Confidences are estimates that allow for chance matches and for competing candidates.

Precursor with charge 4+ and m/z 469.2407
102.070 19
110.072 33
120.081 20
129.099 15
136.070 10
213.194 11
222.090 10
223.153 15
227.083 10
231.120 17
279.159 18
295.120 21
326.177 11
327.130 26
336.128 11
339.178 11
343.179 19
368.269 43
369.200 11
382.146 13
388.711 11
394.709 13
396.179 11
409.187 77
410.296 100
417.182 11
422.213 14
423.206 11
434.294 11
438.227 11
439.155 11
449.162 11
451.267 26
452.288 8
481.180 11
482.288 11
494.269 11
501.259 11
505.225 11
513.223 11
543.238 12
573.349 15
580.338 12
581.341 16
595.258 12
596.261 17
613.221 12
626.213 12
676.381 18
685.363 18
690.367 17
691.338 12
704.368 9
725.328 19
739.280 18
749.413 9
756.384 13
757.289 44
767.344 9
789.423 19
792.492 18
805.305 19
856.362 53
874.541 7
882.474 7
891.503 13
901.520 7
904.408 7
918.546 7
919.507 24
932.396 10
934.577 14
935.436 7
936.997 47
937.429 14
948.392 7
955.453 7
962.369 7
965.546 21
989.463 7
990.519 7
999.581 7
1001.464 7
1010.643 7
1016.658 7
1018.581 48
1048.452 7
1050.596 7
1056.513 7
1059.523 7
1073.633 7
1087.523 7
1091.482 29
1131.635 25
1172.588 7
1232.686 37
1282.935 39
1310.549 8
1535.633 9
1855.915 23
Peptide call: TPNDLKHLVVDEDHEL
How sure: very likely, 90%
Also possible: nothing close
Formula: C81H128N22O29; Theoretical neutral mass: 1872.9218 Da; Explained intensity: 26%; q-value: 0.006; Organism: Homo sapiens; Residues whose order the peaks leave open: T1-L8, D13-L16
Fragment assignments: 856.362: y7; 1018.581: b9; 757.289: y6; 1232.686: b11; 110.072: immonium H; 327.130: PND internal; 451.267: b8-H2O(2+); 919.507: b8; 789.423: b7-NH3; 739.280: y6-H2O; 937.429: y8-H2O; 891.503: a8; 394.709: b7-H2O(2+); 513.223: y4; 501.259: b9-NH3(2+); 494.269: DLKH internal; 326.177: b6-H2O(2+); 955.453: y8; 901.520: b8-H2O

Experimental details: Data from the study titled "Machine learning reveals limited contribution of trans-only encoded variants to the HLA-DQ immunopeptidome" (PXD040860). Species of origin: Homo sapiens. HLA-DQ-bound peptides were purified with an HLA-DQ-specific antibody from 16 HLA-homozygous B lymphoblastoid cell lines covering 14 frequent HLA-DQ molecules. The data were used to train and evaluate a peptide presentation predictor and to test whether trans-only HLA-DQ alpha/beta variants contribute to the HLA-DQ immunopeptidome. Each cell line's eluate was fractionated by reversed-phase HPLC, and each fraction was run separately. Sample conditions: run type: fraction series; strain: IHW09063; material: HLA-homozygous B lymphoblastoid cells; medium: RPMI with 15% fetal bovine serum and sodium pyruvate; extract: HLA-DQ-bound peptides (SPVL3 antibody affinity eluate); fraction: RP-HPLC fraction 21. Undigested sample; no protease applied. The peptides were measured on TripleTOF 5600.